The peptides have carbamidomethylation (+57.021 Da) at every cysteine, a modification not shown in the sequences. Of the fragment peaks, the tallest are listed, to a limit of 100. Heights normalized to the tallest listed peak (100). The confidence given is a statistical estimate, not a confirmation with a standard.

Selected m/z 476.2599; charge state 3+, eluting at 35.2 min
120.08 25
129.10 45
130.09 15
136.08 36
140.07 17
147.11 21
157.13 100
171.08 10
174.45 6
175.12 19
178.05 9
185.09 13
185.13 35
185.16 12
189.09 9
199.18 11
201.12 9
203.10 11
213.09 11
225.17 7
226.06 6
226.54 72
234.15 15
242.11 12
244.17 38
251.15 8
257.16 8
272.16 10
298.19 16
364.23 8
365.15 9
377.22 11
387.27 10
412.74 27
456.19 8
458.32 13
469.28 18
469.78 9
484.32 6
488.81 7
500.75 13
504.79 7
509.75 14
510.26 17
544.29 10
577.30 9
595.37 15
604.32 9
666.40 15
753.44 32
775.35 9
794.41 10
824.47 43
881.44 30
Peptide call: ETTSALASAHALVR [very strong]
Chemical formula: C60H103N19O21
Precursor mass error: +0.2 ppm
Bond coverage: 8 of 13
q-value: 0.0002
From protein: Endoplasmic reticulum Ca-transporting P-type ATPase (FOMPIDRAFT_162650, S8E5Z6)
Observed mass: 1425.758 Da
Order not shown by the fragments: E1-A5, H10-A11
Fragment ions: [(175.12, "y1"), (203.10, "a2"), (213.09, "b2-H2O"), (257.16, "y2-NH3"), (272.16, "internal-SAL"), (298.19, "y5++"), (377.22, "y7++"), (387.27, "y3"), (412.74, "y8++"), (469.28, "y9++"), (577.30, "b12++"), (595.37, "y5"), (666.40, "y6"), (753.44, "y7"), (824.47, "y8")]

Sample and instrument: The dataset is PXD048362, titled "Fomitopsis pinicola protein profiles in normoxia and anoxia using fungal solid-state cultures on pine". Sample species: Fomitopsis pinicola. The sample was digested using trypsin. Acquisition instrument: Orbitrap Exploris 480.